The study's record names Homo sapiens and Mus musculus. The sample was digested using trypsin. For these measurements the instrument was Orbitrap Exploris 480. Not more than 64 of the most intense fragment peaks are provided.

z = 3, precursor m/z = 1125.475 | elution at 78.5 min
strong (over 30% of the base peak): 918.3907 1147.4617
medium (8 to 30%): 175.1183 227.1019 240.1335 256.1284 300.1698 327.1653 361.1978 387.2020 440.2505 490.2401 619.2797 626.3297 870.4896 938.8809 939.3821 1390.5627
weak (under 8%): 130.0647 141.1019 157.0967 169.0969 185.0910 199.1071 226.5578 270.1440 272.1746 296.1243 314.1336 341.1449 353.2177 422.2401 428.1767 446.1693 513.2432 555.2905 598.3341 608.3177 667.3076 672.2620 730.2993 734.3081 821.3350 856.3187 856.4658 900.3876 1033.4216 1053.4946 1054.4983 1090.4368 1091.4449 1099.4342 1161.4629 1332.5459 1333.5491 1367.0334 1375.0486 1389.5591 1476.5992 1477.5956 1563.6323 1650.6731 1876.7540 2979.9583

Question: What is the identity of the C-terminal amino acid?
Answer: Arginine [R].

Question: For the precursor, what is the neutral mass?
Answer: That works out to 3373.403 Da: (m/z − 1.00728) × 3.

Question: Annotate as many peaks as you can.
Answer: 141.10 is int PA-CO, 157.10 is int SP-CO, 169.10 is int PA, 175.12 is y1, 185.09 is int SP, 199.11 is int PT, 227.10 is int PE, 240.13 is int PAA, 256.13 is int SPA, 272.17 is a2, 296.12 is int SPE-H2O, 300.17 is b2, 314.13 is int SPE, 327.17 is int SPAA, 341.14 is int PEN, 361.20 is y2, 387.20 is b3, 428.18 is int PENS, 446.17 is int SPTC(+57.02), 490.24 is y3, 555.29 is b5, 598.33 is a6, 608.32 is b6-H2O, 619.28 is y4, 626.33 is b6, 672.26 is int PTC(+57.02)SPE, 734.31 is y5, 821.34 is y6, 900.39 is y7-H2O, 918.39 is y7, 938.88 is y18 2+, 939.38 is y18 2+ iso1, 1033.42 is y8, 1053.49 is b10, 1090.44 is y9, 1091.44 is y9 iso1, 1147.46 is y10, 1161.46 is y22 2+, 1332.55 is y12, 1333.55 is y12 iso1, 1375.05 is y26 2+, 1389.56 is y13, 1390.56 is y13 iso1, 1476.60 is y14, 1477.60 is y14 iso1, 1563.63 is y15, 1650.67 is y16, 1876.75 is y18

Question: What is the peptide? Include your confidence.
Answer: LWSPAAPENSPTC(+57.02)SPESSSGGQGGDPSDEEWR, secure

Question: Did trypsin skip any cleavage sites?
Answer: There are none.